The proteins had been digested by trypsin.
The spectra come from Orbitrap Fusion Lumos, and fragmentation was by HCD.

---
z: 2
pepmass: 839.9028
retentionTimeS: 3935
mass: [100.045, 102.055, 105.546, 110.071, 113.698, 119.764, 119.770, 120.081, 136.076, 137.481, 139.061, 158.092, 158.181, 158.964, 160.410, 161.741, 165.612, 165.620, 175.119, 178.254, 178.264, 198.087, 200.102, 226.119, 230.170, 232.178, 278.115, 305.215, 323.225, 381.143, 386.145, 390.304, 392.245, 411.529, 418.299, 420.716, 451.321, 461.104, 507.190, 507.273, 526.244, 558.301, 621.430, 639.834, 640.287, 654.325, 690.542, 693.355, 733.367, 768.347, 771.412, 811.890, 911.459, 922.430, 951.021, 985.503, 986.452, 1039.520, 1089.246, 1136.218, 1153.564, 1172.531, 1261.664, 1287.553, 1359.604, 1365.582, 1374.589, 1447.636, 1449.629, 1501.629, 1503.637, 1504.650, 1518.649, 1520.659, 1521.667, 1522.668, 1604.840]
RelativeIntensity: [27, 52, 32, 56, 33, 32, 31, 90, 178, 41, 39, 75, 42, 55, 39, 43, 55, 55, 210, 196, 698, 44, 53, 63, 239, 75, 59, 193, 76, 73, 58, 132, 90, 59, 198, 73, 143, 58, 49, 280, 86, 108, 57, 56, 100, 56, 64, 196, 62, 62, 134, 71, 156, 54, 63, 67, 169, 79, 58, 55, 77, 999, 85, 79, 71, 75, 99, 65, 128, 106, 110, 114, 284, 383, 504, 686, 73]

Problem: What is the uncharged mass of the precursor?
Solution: 1677.791 Da. Working: subtract the proton mass 1.00728 from the m/z, then multiply by 2.

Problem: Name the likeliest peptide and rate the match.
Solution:
1) (+304.21)-SDWFAQNYMGR (99%)

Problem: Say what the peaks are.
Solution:
y(1): 175.119
y(4): 526.244
y(5): 640.287
y(6): 768.347
y(8): 986.452
y(9): 1172.531
y(10): 1287.553
b(1): 392.245
b(2): 507.273
b(3): 693.355
b(5): 911.459
b(6): 1039.520
b(7): 1153.564
y(1)-NH3: 158.092
Imm-F: 120.081
Imm-Y: 136.076
whole tag: 305.215

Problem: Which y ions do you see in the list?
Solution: y1, y4, y5, y6, y8, y9 and y10.

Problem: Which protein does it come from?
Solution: Trifunctional enzyme subunit beta, mitochondrial (Hadhb, Q99JY0), residues 396 to 406.

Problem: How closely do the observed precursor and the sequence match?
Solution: Compared with the calculated m/z (839.9020), the error amounts to +1.0 ppm.

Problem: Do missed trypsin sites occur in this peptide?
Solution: It has none.